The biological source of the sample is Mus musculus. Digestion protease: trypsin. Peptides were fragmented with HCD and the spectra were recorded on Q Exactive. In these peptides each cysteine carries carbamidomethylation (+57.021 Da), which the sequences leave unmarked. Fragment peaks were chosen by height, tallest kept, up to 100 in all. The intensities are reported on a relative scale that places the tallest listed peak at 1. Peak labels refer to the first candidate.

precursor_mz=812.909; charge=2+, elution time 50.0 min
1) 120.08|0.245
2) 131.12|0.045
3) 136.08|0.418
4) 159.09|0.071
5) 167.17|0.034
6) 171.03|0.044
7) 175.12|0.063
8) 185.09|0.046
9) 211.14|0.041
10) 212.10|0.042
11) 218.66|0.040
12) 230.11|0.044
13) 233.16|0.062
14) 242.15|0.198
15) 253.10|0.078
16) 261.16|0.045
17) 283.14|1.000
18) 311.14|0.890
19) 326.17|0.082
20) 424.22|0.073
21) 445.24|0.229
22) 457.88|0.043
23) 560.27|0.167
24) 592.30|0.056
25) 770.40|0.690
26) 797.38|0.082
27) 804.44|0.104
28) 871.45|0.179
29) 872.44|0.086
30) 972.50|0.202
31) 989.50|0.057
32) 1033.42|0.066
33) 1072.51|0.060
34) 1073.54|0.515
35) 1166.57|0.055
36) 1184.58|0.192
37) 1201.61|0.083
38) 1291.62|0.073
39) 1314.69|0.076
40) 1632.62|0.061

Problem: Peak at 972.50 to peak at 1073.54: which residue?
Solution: The match is threonine (T): gap 101.04, residue mass 101.05.

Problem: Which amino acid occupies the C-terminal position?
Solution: Lysine, i.e. K.

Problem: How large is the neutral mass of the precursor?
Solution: Mass (neutral) 1623.803 Da, computed as (m/z − 1.00728) × 2.

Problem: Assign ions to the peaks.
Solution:
* 120.08 = immonium F
* 136.08 = immonium Y
* 211.14 = int(PL)
* 212.10 = int(QT-18)
* 230.11 = int(QT)
* 233.16 = int(FL-28)
* 242.15 = int(LQ)
* 261.16 = int(FL)
* 283.14 = a2
* 311.14 = b2
* 326.17 = int(PLD)
* 424.22 = b3
* 445.24 = y3
* 560.27 = y4
* 592.30 = y10-18^2
* 770.40 = y6
* 871.45 = y7
* 972.50 = y8
* 1073.54 = y9
* 1184.58 = y10-17
* 1201.61 = y10
* 1314.69 = y11

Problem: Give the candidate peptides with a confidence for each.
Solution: YFLQTTTPLDYEK(+6)
Confidence in the match: 99%

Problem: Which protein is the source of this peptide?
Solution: Protocadherin 1 (Pcdh1, F7BJK1), residues 295 to 307.

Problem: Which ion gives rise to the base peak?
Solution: Peak m/z 283.14 -> a2: the first 2 residues (YF), charge 1+, minus CO.

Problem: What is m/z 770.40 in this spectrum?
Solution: The m/z 770.40 peak is y6, meaning the last 6 residues (PLDYEK), charge 1+.